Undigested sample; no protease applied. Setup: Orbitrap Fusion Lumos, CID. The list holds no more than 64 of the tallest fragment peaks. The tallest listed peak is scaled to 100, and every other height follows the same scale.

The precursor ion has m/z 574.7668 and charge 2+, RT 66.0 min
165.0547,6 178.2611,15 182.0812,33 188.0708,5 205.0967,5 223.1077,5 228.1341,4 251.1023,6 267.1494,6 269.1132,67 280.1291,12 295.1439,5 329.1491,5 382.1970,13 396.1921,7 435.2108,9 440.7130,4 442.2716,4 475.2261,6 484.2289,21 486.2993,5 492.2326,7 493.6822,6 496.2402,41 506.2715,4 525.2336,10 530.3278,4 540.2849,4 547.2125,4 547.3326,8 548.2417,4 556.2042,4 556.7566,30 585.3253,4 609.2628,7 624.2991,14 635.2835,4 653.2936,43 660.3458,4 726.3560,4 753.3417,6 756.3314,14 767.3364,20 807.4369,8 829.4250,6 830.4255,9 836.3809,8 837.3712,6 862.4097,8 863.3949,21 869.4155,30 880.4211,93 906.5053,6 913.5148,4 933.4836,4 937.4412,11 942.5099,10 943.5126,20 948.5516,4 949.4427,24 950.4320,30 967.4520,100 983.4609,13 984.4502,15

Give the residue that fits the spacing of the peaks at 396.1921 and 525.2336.
Delta = 129.0415; match: glutamate (E) (residue mass 129.0426).

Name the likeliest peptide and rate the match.
1) FFTEQNLSY: near certain

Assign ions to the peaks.
182.08 y1, 228.13 int NL, 251.10 y2-H2O, 267.15 a2, 269.11 y2, 295.14 b2, 382.20 y3, 396.19 b3, 496.24 y4, 525.23 b4, 624.30 y5, 635.28 b5-H2O, 653.29 b5, 753.34 y6, 767.34 b6, 836.38 y7-H2O, 862.41 b7-H2O, 863.39 b7-NH3, 880.42 b7, 949.44 b8-H2O, 950.43 b8-NH3, 967.45 b8

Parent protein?
Thiopurine S-methyltransferase (TPMT, P51580), residues 99 to 107.

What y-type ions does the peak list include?
y1, y2, y3, y4, y5 and y6.

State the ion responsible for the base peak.
m/z 967.4520 is b8: the first 8 residues (FFTEQNLS), charge 1+.